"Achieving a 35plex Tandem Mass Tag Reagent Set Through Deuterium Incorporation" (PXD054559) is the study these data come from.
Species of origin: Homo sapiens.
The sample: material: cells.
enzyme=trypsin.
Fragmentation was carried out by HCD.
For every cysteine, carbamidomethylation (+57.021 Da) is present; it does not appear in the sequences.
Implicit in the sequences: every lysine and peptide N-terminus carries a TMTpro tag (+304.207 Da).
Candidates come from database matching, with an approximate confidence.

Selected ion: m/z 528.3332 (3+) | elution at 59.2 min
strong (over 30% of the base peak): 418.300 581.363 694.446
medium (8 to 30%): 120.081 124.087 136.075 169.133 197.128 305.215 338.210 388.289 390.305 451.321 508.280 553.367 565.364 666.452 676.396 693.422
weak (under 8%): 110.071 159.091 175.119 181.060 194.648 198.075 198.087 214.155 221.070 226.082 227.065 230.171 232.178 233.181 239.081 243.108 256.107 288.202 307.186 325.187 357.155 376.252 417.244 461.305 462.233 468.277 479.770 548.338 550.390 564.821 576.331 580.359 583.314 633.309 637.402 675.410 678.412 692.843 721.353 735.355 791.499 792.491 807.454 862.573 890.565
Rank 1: LYLPVQNK
Confidence: 99%
Modifications: only the fixed ones; Formula: C62[13C]14H125N13[15N]4O18; Mass error: +2.4 ppm; Matched intensity: 74%; Bonds covered: 7 of 7; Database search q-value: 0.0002; Protein: Cilia- and flagella-associated protein 20 (CFAP20, Q9Y6A4); Protein positions: 183-190; Observed mass: 1581.978 Da; Order not fixed by the main ion series: none
Peak labels:
451.321: y(1) +K
565.364: y(2) +N
693.422: y(3) +Q
792.491: y(4) +V
418.300: b(1) +L
581.363: b(2) +Y
694.446: b(3) +L
791.499: b(4) +P
890.565: b(5) +V
548.338: y(2)-NH3
675.410: y(3)-H2O
676.396: y(3)-NH3
390.305: a(1)
553.367: a(2)
666.452: a(3)
862.573: a(5)
169.133: int PV-CO
197.128: int PV
243.108: int QN
325.187: int PVQ
136.075: Imm-Y
305.215: tag ion